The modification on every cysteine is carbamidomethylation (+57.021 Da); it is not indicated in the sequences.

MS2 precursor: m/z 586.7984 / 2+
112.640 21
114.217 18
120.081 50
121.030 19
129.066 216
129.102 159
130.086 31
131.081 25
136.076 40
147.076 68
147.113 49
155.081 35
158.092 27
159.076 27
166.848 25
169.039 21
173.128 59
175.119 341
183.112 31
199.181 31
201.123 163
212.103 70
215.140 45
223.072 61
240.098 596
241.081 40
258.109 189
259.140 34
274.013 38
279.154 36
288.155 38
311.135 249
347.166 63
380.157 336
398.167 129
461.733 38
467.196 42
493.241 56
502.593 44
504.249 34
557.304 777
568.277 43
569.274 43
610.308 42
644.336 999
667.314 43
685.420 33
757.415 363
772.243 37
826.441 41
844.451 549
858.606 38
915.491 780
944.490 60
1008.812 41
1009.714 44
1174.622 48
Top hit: EQASLSPLGDR (99%)
Modifications: none; Chemical formula: C48H81N15O19; Share of listed intensity explained: 72%; Observed mass: 1171.582 Da; Residues the ladder does not order: E1-Q2, P7-L8, G9-D10
Interpreted peaks: int AS-CO at 131.08; y1-NH3 at 158.09; int AS at 159.08; int SL-CO at 173.13; y1 at 175.12; int SL-H2O at 183.11; int SL at 201.12; b2-H2O at 240.10; b2-NH3 at 241.08; b2 at 258.11; y5^2+ at 279.15; int SLS at 288.16; b3-H2O at 311.14; y3 at 347.17; b4-H2O at 398.17; y5 at 557.30; y6 at 644.34; y7 at 757.42; y8 at 844.45; y9 at 915.49

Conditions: Material from Homo sapiens was analysed. Fragmentation | HCD.